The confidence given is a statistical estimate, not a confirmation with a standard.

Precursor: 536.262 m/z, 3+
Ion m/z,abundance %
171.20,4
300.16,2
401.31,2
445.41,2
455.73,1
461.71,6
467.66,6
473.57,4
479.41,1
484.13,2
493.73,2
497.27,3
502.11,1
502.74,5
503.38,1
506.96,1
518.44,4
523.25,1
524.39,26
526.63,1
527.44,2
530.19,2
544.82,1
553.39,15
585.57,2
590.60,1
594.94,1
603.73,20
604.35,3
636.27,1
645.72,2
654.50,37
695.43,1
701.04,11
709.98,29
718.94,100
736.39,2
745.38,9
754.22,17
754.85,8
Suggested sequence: VAETTTS[Formyl]NNATDAKR (confidence 0.70); else VAETTT[Formyl]SNNATDAKR (confidence 0.15)
Ions assigned under the best match:
553.39: y10²⁺
654.50: y12²⁺
718.94: y13²⁺
171.20: b2
401.31: b4
645.72: y12-H2O²⁺
709.98: y13-H2O²⁺
603.73: b6 or y11²⁺

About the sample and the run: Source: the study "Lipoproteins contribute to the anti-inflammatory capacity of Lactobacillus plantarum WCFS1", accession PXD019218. The material is from Lactiplantibacillus plantarum WCFS1. Conditions of this sample: strain: WCFS1; material: culture supernatant proteins; medium: chemically defined medium; extract: TCA precipitation, SDS-PAGE gel slices; genotype: lgt deletion mutant; fraction: gel slice 5. Peptides were produced with trypsin as the protease. Instrument and fragmentation method: LTQ Orbitrap, CID. Expect fragment mass errors of up to 0.5 m/z.